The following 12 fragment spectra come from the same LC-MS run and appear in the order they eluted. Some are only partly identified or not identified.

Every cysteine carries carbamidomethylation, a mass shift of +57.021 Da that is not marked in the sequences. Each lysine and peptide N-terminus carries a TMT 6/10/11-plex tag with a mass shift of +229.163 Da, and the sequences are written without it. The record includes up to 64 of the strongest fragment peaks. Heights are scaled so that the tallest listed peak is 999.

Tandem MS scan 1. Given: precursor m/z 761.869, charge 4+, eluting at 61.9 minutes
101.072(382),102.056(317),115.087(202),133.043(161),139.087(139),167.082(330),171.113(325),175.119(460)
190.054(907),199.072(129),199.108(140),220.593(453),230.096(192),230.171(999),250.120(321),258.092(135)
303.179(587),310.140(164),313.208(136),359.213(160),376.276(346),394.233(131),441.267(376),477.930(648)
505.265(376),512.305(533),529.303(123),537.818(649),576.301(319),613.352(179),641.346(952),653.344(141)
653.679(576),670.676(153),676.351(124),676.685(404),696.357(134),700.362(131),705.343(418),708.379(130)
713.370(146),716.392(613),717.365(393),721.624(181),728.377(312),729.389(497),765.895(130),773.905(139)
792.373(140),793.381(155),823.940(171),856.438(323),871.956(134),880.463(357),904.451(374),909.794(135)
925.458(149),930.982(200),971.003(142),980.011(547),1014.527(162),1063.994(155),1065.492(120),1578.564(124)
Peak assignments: 175.119 (y1 +R), 303.179 (y2 +Q), 717.365 (y5 +ERE), 537.818 (y6++ +K), 716.392 (y9++ +LED), 477.930 (y9+++), 773.905 (y10++ +D), 880.463 (y12++ +NV), 930.982 (y13++ +T), 653.344 (y14+++ +P), 505.265 (b2 +M[+15.9949]Q), 576.301 (b3 +A), 705.343 (b4 +E), 792.373 (b5 +S), 529.303 (y6-NH3++), 871.956 (y12-NH3++), 971.003 (y14-NH3++), 441.267 (b2-CH4SO), 512.305 (b3-CH4SO), 641.346 (b4-CH4SO), 728.377 (b5-CH4SO), 856.438 (b6-CH4SO), 101.072 (immonium Q), 102.056 (immonium E), 230.171 (intact tag)
Plausible peptides:
1. M[+15.9949]QAESQS[+79.9663]PTNVDLEDKEREQR, 95%

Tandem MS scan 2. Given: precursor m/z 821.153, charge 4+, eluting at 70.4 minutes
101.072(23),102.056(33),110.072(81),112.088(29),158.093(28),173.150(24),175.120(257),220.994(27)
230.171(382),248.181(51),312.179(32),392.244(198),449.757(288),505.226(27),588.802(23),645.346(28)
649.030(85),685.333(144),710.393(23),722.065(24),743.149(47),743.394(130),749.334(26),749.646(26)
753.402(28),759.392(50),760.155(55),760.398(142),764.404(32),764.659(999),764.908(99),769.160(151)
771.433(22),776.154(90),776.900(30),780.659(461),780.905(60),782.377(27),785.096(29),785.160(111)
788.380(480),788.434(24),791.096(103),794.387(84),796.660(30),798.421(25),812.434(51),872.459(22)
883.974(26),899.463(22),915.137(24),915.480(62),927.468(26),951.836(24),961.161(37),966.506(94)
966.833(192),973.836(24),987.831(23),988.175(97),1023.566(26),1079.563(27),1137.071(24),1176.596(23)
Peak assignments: 175.120 (y1 +R), 312.179 (y2 +H), 392.244 (y4++ +KN), 449.757 (y5++ +D), 1176.596 (y7 +YD), 588.802 (y7++), 645.346 (y8++ +I), 749.334 (b4), 158.093 (y1-NH3), 1023.566 (y13-H3PO4++), 1137.071 (y14-H2O++), 685.333 (b4-CH4SO), 798.421 (b5-CH4SO), 927.468 (b6-CH4SO), 796.660 (precursor-H3PO4++++), 101.072 (immonium Q), 102.056 (immonium E), 110.072 (immonium H), 112.088 (immonium R-NH3), 230.171 (intact tag)
Plausible peptides:
1. M[+15.9949]QEDIEM[+15.9949]TKTQS[+79.9663]IYDDKNHR, 35%
2. M[+15.9949]QEDIEM[+15.9949]TKT[+79.9663]QSIYDDKNHR, 25%
3. M[+15.9949]QEDIEM[+15.9949]T[+79.9663]KTQSIYDDKNHR, 25%
Too few site-determining ions to place the modification firmly.

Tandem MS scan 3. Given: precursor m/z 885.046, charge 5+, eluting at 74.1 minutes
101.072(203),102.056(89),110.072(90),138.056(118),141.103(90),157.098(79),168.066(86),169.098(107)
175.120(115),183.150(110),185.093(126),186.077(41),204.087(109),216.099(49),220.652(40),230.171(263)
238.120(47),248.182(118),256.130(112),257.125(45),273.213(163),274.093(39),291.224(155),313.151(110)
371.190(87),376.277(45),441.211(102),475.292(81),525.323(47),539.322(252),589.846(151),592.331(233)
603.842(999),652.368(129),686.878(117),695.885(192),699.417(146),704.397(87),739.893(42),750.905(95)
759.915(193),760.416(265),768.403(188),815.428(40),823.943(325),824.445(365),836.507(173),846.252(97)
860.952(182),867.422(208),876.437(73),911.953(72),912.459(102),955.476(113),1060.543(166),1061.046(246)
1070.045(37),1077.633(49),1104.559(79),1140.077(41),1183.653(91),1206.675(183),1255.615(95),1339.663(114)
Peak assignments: 175.120 (y1 +R), 699.417 (y7), 1183.653 (y12), 592.331 (y12++), 475.292 (b5++), 1077.633 (b6 +Q), 539.322 (b6++), 1206.675 (b7 +E), 603.842 (b7++), 652.368 (b8++ +P), 695.885 (b9++ +S), 759.915 (b10++ +Q), 823.943 (b11++ +Q), 739.893 (y15-H3PO4++), 768.403 (y16-H3PO4++), 876.437 (y18-H3PO4++), 911.953 (y19-H3PO4++), 955.476 (y20-H3PO4++), 1060.543 (y22-H3PO4++), 686.878 (b9-H2O++), 750.905 (b10-H2O++), 815.428 (b11-NH3++), 141.103 (int(PA-CO)), 157.098 (int(PS-CO)), 169.098 (int(PA)), 185.093 (int(PS)), 216.099 (int(SQ)), 238.120 (int(PAS-H2O)), 256.130 (int(PAS)), 257.125 (int(QQ)), 313.151 (int(PSQ)), 441.211 (int(PSQQ)), 101.072 (immonium Q), 102.056 (immonium E), 230.171 (intact tag), 760.416 (b10++ iso1), 824.445 (b11++ iso1), 912.459 (y19-H3PO4++ iso1), 1061.046 (y22-H3PO4++ iso1)
Plausible peptides:
1. KSSSTQEPSQQPASSGASPLSASEGPES[+79.9663]PGSSRPSVAGLR, 90%

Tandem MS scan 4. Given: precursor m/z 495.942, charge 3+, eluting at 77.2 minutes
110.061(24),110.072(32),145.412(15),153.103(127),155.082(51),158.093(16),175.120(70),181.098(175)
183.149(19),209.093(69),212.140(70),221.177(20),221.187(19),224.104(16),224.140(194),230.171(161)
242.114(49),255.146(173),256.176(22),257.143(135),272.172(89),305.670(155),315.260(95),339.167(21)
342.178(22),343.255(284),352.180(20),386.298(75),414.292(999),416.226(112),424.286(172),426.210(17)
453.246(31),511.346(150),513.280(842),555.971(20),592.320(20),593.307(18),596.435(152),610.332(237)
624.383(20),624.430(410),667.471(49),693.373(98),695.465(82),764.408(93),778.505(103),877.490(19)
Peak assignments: 175.120 (y1 +R), 272.172 (y2 +P), 416.226 (y4 +GS), 513.280 (y5 +P), 257.143 (y5++), 610.332 (y6 +P), 305.670 (y6++), 343.255 (b1 +L), 414.292 (b2 +A), 511.346 (b3 +P), 624.430 (b4 +L), 695.465 (b5 +A), 158.093 (y1-NH3), 255.146 (y2-NH3), 342.178 (y3-NH3), 592.320 (y6-H2O), 593.307 (y6-NH3), 693.373 (y7-H3PO4), 764.408 (y8-H3PO4), 877.490 (y9-H3PO4), 778.505 (b6-H3PO4), 315.260 (a1), 386.298 (a2), 596.435 (a4), 667.471 (a5), 155.082 (int(PG)), 224.104 (int(PGS-H2O)), 242.114 (int(PGS)), 339.167 (int(PPGS)), 230.171 (intact tag)
Plausible peptides:
1. LAPLAT[+79.9663]PPGSPR, 99%

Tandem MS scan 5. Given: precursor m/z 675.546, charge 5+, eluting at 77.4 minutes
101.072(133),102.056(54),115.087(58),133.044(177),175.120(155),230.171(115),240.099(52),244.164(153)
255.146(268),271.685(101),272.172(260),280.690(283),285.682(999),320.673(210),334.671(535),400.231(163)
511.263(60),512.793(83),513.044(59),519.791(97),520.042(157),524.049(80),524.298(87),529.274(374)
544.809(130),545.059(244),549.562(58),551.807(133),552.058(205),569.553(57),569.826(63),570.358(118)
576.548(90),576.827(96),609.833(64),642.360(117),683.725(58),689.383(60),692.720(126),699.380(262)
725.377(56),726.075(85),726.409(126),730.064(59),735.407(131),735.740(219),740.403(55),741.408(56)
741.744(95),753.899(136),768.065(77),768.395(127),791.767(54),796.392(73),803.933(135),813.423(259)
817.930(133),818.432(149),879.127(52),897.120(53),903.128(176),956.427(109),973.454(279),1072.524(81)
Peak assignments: 175.120 (y1 +R), 272.172 (y2 +P), 400.231 (y3 +Q), 529.274 (y4 +E), 642.360 (y5 +L), 699.380 (y6 +G), 813.423 (y7 +N), 973.454 (y8 +C), 1072.524 (y9 +V), 244.164 (b2++ +TR), 334.671 (b3++ +T[+79.9663]), 725.377 (b13+++), 768.065 (b14+++ +Q), 255.146 (y2-NH3), 511.263 (y4-H2O), 796.392 (y7-NH3), 956.427 (y8-NH3), 570.358 (b3-H3PO4), 285.682 (b3-H3PO4++), 101.072 (immonium Q), 102.056 (immonium E), 133.044 (immonium C(cam)), 230.171 (intact tag), 768.395 (b14+++ iso1)
Plausible peptides:
1. TRT[+79.9663]PEERPKWPQEQVCNGLEQPR, 95%

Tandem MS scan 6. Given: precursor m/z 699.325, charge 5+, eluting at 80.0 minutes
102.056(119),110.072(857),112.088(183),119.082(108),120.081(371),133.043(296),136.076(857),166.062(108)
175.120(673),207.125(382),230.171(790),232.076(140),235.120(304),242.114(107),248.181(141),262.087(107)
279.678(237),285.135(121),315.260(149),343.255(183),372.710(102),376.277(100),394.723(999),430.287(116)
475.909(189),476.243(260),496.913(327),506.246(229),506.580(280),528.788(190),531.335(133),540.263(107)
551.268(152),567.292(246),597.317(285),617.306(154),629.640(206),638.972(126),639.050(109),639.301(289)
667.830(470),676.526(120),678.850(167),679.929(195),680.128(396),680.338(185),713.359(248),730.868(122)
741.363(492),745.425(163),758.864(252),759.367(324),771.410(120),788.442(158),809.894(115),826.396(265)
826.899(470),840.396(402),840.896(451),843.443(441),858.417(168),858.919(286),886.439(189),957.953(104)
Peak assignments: 175.120 (y1 +R), 279.678 (y4++ +NIR), 788.442 (y6 +TE), 394.723 (y6++), 617.306 (y10++), 667.830 (y11++ +T), 741.363 (y12++ +F), 809.894 (y13++ +H), 540.263 (y13+++), 858.417 (y14++ +P), 343.255 (b1 +I), 430.287 (b2 +S), 531.335 (b3 +T), 826.396 (b6 +AS[+79.9663]G), 771.410 (y6-NH3), 886.439 (y7-NH3), 843.443 (b7-H3PO4), 528.788 (b9-H3PO4++), 597.317 (b10-H3PO4++), 678.850 (b11-H3PO4++), 758.864 (b12-H3PO4++), 840.396 (b13-H3PO4++), 315.260 (a1), 207.125 (int(PH-CO)), 232.076 (int(CA)), 235.120 (int(PH)), 262.087 (int(TC)), 285.135 (int(HF)), 102.056 (immonium E), 110.072 (immonium H), 112.088 (immonium R-NH3), 120.081 (immonium F), 133.043 (immonium C(cam)), 136.076 (immonium Y), 230.171 (intact tag), 759.367 (b12-H3PO4++ iso1), 840.896 (b13-H3PO4++ iso1), 858.919 (y14++ iso1)
Plausible peptides:
1. ISTAS[+79.9663]GDGRHYCYPHFTCAVDTENIRR, 85%
2. IST[+79.9663]ASGDGRHYCYPHFTCAVDTENIRR, 10%
Too few site-determining ions to place the modification firmly.

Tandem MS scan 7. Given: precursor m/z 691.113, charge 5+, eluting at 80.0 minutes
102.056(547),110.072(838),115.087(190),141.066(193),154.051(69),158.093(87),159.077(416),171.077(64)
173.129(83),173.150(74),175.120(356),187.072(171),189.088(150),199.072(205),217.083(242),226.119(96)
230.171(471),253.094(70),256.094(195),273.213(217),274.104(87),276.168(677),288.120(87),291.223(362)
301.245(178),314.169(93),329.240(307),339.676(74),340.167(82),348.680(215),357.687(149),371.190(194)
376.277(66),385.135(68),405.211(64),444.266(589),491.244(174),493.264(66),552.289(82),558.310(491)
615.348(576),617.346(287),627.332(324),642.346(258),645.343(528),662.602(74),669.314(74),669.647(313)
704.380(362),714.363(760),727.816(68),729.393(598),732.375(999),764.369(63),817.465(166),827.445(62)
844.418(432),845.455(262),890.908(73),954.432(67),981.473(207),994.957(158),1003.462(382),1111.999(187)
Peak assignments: 175.120 (y1 +R), 276.168 (y2 +T), 405.211 (y3 +E), 615.348 (y5 +PL), 729.393 (y6 +N), 844.418 (y7 +D), 981.473 (y8 +H), 491.244 (y8++), 727.816 (y12++), 329.240 (b1 +V), 444.266 (b2 +D), 558.310 (b3 +N), 645.343 (b4 +S), 732.375 (b5 +S), 845.455 (b6 +L), 158.093 (y1-NH3), 890.908 (y15-H3PO4++), 1003.462 (y17-H3PO4++), 627.332 (b4-H2O), 714.363 (b5-H2O), 827.445 (b6-H2O), 301.245 (a1), 617.346 (a4), 704.380 (a5), 817.465 (a6), 141.066 (int(TG-H2O)), 159.077 (int(TG)), 187.072 (int(GE)), 189.088 (int(ES-CO)), 199.072 (int(ES-H2O)), 217.083 (int(ES)), 226.119 (int(PQ)), 253.094 (int(HD)), 256.094 (int(GES-H2O)), 274.104 (int(GES)), 288.120 (int(TGE)), 102.056 (immonium E), 110.072 (immonium H), 230.171 (intact tag)
Plausible peptides:
1. VDNSSLTGESEPQTRS[+79.9663]PDCTHDNPLETR, 55%
2. VDNSSLTGESEPQT[+79.9663]RSPDCTHDNPLETR, 20%
3. VDNSSLTGESEPQTRSPDCT[+79.9663]HDNPLETR, 20%
Too few site-determining ions to place the modification firmly.

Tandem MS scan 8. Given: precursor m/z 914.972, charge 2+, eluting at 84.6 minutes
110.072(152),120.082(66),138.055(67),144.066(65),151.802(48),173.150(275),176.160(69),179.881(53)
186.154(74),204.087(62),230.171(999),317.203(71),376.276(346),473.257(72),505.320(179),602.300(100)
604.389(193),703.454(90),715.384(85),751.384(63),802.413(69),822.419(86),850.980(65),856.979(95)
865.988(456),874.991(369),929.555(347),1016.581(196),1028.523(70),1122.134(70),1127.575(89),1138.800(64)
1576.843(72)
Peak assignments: 376.276 (y1 +K), 505.320 (y2 +E), 604.389 (y3 +V), 703.454 (y4 +V), 929.555 (y6 +PE), 1016.581 (y7 +S), 317.203 (b1 +S), 473.257 (b3-H3PO4), 602.300 (b4-H3PO4), 715.384 (b5-H3PO4), 802.413 (b6-H3PO4), 1127.575 (b9-H3PO4), 865.988 (precursor-H3PO4++), 230.171 (intact tag)
Plausible peptides:
1. SSS[+79.9663]ELSPEVVEK, 60%
2. SS[+79.9663]SELSPEVVEK, 35%
Too few site-determining ions to place the modification firmly.

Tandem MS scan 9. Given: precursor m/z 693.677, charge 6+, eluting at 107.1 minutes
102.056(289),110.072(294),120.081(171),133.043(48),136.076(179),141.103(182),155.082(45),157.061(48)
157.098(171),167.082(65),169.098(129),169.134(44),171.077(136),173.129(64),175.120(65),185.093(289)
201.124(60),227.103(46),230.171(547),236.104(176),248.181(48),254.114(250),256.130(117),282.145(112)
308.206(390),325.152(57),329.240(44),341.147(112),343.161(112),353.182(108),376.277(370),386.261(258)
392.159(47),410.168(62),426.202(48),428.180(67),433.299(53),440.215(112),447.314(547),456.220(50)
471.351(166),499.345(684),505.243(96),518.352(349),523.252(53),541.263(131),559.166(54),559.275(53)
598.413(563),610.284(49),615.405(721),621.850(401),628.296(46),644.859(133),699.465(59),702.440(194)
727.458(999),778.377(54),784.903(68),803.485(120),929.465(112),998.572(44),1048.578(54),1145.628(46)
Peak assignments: 376.277 (y1 +K), 447.314 (y2 +A), 518.352 (y3 +A), 615.405 (y4 +P), 308.206 (y4++), 702.440 (y5 +S), 803.485 (y6 +T), 1048.578 (y9 +SAS), 621.850 (y11++ +PP), 329.240 (b1 +V), 386.261 (b2 +G), 499.345 (b3 +I), 598.413 (b4 +V), 727.458 (b5 +E), 998.572 (b8 +PSS), 471.351 (a3), 699.465 (a5), 141.103 (int(AP-CO)), 157.098 (int(PS-CO)), 167.082 (int(PS-H2O)), 169.098 (int(AP)), 173.129 (int(SI-CO)), 185.093 (int(PS)), 201.124 (int(SI)), 227.103 (int(EP)), 256.130 (int(APS)), 282.145 (int(PPS)), 343.161 (int(PSSA)), 353.182 (int(PPSA)), 440.215 (int(PPSAS)), 541.263 (int(PPSAST)), 559.275 (int(PSSSSI)), 102.056 (immonium E), 230.171 (intact tag)
Plausible peptides:
1. VGIVEPSSAT[+79.9663]SGDSDDAAPSSSSILSSTPPSASTSPAAK, 15%
2. VGIVEPSSATS[+79.9663]GDSDDAAPSSSSILSSTPPSASTSPAAK, 10%
3. VGIVEPSSATSGDS[+79.9663]DDAAPSSSSILSSTPPSASTSPAAK, 10%
4. VGIVEPSSATSGDSDDAAPSSSSILSST[+79.9663]PPSASTSPAAK, 5%
Too few site-determining ions to place the modification firmly.

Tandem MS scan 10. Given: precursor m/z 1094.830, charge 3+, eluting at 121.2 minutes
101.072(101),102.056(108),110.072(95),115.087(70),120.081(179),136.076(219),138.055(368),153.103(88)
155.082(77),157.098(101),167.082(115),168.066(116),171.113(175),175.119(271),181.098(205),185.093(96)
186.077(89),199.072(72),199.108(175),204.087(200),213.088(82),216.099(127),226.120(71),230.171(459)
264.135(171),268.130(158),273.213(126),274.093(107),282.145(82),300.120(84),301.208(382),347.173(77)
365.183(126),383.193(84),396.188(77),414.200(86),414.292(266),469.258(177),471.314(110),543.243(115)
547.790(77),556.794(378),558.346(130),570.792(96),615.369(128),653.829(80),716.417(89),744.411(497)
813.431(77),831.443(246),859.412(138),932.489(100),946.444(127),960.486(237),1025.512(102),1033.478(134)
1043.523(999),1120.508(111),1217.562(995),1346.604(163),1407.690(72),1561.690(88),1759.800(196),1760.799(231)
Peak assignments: 175.119 (y1 +R), 469.258 (y3 +FF), 859.412 (y7), 946.444 (y8 +S), 1033.478 (y9 +S), 1120.508 (y10 +S), 1217.562 (y11 +P), 1346.604 (y12 +E), 1561.690 (y14 +SQ), 1759.800 (y16 +PT), 301.208 (b1 +A), 414.292 (b2 +I), 471.314 (b3 +G), 558.346 (b4 +S), 615.369 (b5 +G), 744.411 (b6 +E), 831.443 (b7 +S), 960.486 (b8 +E), 813.431 (b7-H2O), 1043.523 (b9-H3PO4), 273.213 (a1), 716.417 (a6), 932.489 (a8), 157.098 (int(PS-CO)), 167.082 (int(PS-H2O)), 171.113 (int(IG)), 181.098 (int(TP-H2O)), 185.093 (int(PS)), 199.108 (int(TP)), 216.099 (int(SQ)), 264.135 (int(PPS-H2O)), 282.145 (int(PPS)), 383.193 (int(PPST)), 414.200 (int(PTSQ)), 543.243 (int(PTSQE)), 101.072 (immonium Q), 102.056 (immonium E), 120.081 (immonium F), 230.171 (intact tag), 1760.799 (y16 iso1)
Plausible peptides:
1. AIGSGESET[+79.9663]PPSTPTSQEPSSSGGFEFFR, 95%

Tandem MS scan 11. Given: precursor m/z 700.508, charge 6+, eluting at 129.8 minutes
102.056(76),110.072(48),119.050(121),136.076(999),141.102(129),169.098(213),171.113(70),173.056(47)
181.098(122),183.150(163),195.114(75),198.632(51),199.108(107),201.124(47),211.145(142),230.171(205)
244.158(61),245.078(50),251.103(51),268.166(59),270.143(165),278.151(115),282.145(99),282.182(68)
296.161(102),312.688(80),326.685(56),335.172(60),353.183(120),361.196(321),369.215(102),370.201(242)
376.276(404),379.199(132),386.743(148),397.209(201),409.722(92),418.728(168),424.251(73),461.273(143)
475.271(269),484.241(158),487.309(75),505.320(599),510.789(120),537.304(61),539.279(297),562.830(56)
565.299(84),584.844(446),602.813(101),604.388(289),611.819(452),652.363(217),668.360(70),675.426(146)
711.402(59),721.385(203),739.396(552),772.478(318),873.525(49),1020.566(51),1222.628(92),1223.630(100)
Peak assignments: 376.276 (y1 +K), 505.320 (y2 +E), 604.388 (y3 +V), 675.426 (y4 +A), 772.478 (y5 +P), 386.743 (y5++), 873.525 (y6 +T), 584.844 (y9++ +PPT), 424.251 (b2 +GH), 539.279 (b3 +D), 270.143 (b3++), 652.363 (b4 +L), 326.685 (b4++), 739.396 (b5 +S), 370.201 (b5++), 418.728 (b6++ +P), 475.271 (b7++ +L), 1020.566 (b8 +A), 510.789 (b8++), 1222.628 (b10 +SD), 611.819 (b10++), 668.360 (b11++ +I), 487.309 (y2-H2O), 244.158 (y2-H2O++), 721.385 (b5-H2O), 361.196 (b5-H2O++), 409.722 (b6-H2O++), 602.813 (b10-H2O++), 711.402 (a5), 141.102 (int(PA-CO)), 169.098 (int(PA)), 171.113 (int(AV)), 173.056 (int(GD)), 181.098 (int(PT-H2O)), 183.150 (int(PL-CO)), 195.114 (int(PP)), 199.108 (int(PT)), 201.124 (int(LS)), 211.145 (int(PL)), 245.078 (int(DE)), 268.166 (int(PAV)), 278.151 (int(PPT-H2O)), 282.182 (int(PLA)), 296.161 (int(PPT)), 369.215 (int(SPLA)), 397.209 (int(PPTT)), 484.241 (int(PLASD)), 565.299 (int(PPTTPA)), 102.056 (immonium E), 110.072 (immonium H), 136.076 (immonium Y), 230.171 (intact tag), 1223.630 (b10 iso1)
Plausible peptides:
1. GHDLSPLASDILTNTS[+79.9663]GSM[+15.9949]DEGDDYLPPTTPAVEK, 25%
2. GHDLSPLASDILTNTSGS[+79.9663]M[+15.9949]DEGDDYLPPTTPAVEK, 20%
3. GHDLSPLASDILT[+79.9663]NTSGSM[+15.9949]DEGDDYLPPTTPAVEK, 15%
4. GHDLSPLASDILTNT[+79.9663]SGSM[+15.9949]DEGDDYLPPTTPAVEK, 15%
Too few site-determining ions to place the modification firmly.

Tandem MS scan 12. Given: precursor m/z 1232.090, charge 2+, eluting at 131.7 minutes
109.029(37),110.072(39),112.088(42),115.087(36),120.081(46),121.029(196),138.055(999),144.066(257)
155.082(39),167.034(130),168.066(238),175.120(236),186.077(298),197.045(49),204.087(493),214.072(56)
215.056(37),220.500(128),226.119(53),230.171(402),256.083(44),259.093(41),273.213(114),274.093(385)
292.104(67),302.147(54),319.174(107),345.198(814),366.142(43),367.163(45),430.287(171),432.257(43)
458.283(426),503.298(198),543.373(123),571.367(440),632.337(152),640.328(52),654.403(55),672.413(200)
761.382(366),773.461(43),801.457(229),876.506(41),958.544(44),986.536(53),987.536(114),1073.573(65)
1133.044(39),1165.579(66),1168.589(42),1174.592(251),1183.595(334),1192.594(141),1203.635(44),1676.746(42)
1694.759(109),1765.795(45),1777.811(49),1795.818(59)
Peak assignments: 175.120 (y1 +R), 319.174 (y3 +GS), 432.257 (y4 +L), 503.298 (y5 +A), 632.337 (y6 +E), 761.382 (y7 +E), 345.198 (b1 +D), 458.283 (b2 +L), 571.367 (b3 +L), 672.413 (b4 +T), 801.457 (b5 +E), 986.536 (b7 +GQ), 1073.573 (b8 +S), 302.147 (y3-NH3), 654.403 (b4-H2O), 430.287 (a2), 543.373 (a3), 773.461 (a5), 958.544 (a7), 112.088 (immonium R-NH3), 120.081 (immonium F), 230.171 (intact tag)
Plausible peptides:
1. DLLTEGQSFS[+79.9663]SLDEEALGSR, 50%
2. DLLTEGQSFSS[+79.9663]LDEEALGSR, 45%
Too few site-determining ions to place the modification firmly.

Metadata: Sample organism: Mus musculus. Sample conditions: method: TMT labelled, phosphopeptide enrichment, LC-MS/MS. Digestion enzyme: trypsin. Fragmentation type: HCD.